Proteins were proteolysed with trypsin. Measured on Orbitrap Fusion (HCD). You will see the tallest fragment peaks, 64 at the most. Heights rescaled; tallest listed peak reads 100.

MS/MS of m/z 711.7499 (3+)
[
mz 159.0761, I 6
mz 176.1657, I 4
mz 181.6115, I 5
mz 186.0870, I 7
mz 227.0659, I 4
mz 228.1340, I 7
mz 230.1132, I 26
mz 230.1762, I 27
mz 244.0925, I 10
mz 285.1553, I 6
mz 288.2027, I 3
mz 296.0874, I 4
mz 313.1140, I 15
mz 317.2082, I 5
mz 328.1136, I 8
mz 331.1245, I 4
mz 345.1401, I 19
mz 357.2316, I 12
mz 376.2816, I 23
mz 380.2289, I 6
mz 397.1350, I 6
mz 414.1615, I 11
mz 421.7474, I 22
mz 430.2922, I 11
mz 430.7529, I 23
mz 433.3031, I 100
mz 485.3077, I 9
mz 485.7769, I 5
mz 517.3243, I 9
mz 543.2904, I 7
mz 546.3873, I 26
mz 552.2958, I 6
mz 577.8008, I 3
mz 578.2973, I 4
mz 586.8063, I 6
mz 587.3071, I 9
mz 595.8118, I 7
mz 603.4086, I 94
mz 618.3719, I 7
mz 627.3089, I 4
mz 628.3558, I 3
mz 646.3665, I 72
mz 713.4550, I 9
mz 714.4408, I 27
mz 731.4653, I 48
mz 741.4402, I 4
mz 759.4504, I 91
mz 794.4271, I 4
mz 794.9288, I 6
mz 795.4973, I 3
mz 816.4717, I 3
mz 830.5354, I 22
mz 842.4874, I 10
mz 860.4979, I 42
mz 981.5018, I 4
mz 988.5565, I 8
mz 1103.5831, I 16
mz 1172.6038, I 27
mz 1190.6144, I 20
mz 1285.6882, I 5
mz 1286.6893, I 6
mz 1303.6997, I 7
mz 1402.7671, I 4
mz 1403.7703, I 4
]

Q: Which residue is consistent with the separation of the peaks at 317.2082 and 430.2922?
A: The interval measures 113.0840 and matches leucine or isoleucine (L/I), residue mass 113.0841.

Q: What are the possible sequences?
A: [TMT6plex]-SISEITQDSLVQGLGK[TMT6plex] (high)

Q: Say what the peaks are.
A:
y(1) +K[TMT6plex]: 376.28
y(2) +G: 433.30
y(3) +L: 546.39
y(4) +G: 603.41
y(5) +Q: 731.47
y(6) +V: 830.54
b(1) +[TMT6plex]-S: 317.21
b(2) +I: 430.29
b(3) +S: 517.32
b(4) +E: 646.37
b(5) +I: 759.45
b(6) +T: 860.50
b(7) +Q: 988.56
b(8) +D: 1103.58
b(9) +S: 1190.61
b(10) +L: 1303.70
b(11) +V: 1402.77
y(5)-NH3: 714.44
b(4)-H2O: 628.36
b(5)-H2O: 741.44
b(6)-H2O: 842.49
b(9)-H2O: 1172.60
b(10)-H2O: 1285.69
b(10)-NH3: 1286.69
a(4): 618.37
int QG: 186.09
int VQ: 228.13
int TQ: 230.11
int QD: 244.09
int VQG: 285.16
int QDS-H2O: 313.11
int QDS: 331.12
int TQD: 345.14
b(11) isotope: 1403.77

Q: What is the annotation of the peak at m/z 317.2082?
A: The m/z 317.2082 peak is b(1), meaning the first residue (S), charge 1+.